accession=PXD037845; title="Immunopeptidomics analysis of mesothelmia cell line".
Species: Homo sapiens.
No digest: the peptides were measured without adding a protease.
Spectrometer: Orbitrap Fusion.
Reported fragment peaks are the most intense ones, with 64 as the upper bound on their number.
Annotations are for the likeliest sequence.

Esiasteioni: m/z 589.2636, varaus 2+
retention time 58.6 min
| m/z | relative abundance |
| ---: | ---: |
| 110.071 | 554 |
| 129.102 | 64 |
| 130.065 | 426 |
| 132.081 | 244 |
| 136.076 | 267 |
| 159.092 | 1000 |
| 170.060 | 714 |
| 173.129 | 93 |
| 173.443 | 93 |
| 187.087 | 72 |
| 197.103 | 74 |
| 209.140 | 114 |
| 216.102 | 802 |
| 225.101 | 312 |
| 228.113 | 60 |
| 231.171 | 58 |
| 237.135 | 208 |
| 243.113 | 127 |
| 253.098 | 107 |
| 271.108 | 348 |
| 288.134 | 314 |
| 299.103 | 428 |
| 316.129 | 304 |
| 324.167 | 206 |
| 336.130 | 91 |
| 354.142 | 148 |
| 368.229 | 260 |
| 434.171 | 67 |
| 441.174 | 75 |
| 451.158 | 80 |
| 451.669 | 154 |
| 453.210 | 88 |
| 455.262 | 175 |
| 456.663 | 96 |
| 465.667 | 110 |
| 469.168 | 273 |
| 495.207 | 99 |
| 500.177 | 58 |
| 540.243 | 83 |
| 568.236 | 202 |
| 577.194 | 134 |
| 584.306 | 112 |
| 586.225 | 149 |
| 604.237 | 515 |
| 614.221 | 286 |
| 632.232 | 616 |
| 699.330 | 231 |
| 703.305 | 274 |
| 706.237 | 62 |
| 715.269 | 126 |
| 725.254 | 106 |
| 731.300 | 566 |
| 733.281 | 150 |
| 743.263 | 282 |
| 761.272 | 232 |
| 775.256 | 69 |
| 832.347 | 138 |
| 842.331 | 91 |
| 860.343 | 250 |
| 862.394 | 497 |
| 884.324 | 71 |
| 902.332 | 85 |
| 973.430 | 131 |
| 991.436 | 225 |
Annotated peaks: [(110.071, "H immonium"), (136.076, "Y immonium"), (159.092, "W immonium"), (231.171, "y2"), (288.134, "a2"), (316.129, "b2"), (324.167, "internal SHV"), (336.130, "internal ESH-H2O"), (354.142, "internal ESH"), (368.229, "y3"), (453.210, "internal ESHV"), (455.262, "y4"), (469.168, "internal DESH"), (584.306, "y5"), (699.330, "y6"), (862.394, "y7"), (973.430, "y8-H2O"), (991.436, "y8")]
Peptide: WEYDESHVI
Reliability: confident
Molecular formula: C54H72N12O18
Intensity explained: 34%
Cleavages seen: 7 of 8
Taxon: Homo sapiens
Observed mass: 1176.513 Da
Residues whose order the peaks leave open: V8-I9